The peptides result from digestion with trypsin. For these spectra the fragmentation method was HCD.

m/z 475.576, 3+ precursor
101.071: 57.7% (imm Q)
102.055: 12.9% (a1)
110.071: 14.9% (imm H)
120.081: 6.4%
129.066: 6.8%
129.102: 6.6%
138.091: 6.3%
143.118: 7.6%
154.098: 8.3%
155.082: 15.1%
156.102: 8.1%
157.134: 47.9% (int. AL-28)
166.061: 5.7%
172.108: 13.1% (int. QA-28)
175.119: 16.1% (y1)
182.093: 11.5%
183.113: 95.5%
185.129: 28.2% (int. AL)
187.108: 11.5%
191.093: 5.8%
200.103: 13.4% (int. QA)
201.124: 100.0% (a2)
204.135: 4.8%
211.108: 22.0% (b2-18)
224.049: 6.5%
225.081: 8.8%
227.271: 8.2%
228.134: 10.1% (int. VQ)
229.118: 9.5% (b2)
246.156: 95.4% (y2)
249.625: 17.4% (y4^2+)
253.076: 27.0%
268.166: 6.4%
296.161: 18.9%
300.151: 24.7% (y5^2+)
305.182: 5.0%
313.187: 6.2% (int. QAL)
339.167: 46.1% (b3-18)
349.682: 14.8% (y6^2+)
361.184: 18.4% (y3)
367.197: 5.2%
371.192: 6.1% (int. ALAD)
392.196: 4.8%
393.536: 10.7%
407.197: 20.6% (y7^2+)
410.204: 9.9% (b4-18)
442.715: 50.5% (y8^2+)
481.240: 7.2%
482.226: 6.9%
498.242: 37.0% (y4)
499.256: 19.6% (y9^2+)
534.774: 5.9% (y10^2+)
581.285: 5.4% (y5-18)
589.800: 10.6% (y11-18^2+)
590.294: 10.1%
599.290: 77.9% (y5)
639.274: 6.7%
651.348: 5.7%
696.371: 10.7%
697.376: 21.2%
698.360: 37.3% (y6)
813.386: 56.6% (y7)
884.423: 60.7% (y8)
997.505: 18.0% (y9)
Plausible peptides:
1. EVQALADVTHDAR - confident
Mods: none | Formula: C59H97N19O22 | Monoisotopic mass: 1423.7056 Da | Matched intensity: 73% | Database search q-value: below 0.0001 | Residues whose order the peaks leave open: E1-V2